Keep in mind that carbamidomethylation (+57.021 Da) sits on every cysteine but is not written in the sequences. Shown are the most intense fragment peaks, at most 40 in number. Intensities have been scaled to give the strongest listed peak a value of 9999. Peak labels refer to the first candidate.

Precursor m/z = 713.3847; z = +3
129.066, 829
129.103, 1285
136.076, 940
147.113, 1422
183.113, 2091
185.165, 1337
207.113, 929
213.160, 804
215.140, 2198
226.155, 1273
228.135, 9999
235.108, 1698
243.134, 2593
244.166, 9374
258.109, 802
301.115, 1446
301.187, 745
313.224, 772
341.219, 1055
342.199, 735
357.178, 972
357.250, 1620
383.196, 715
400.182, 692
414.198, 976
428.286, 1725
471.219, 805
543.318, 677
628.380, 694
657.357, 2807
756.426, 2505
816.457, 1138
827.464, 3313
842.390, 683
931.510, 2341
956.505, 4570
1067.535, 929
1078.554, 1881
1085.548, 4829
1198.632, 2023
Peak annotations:
827.46	y14^2
243.13	b2
215.14	a2
1198.63	b11
147.11	y1
129.10	y1-18
357.18	b4
301.19	y3
Possible identities:
1. LEGGQLWSVVEFQHVKPGK | probable, 85%
2. another sequence or form | outside chance, 15%
Calculated monoisotopic mass: 2137.1320 Da
Backbone bonds with an ion: 6 of 18
Organism: Streptomyces rimosus

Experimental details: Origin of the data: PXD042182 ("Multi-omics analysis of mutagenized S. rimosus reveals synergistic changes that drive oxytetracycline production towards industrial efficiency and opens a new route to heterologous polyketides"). The sample originates from Streptomyces rimosus subsp. rimosus. The sample: material: cells. Proteins were subjected to digestion with trypsin. Spectra from Q Exactive HF. Processing: isotope clusters collapsed and converted to charge 1; other peaks left as measured.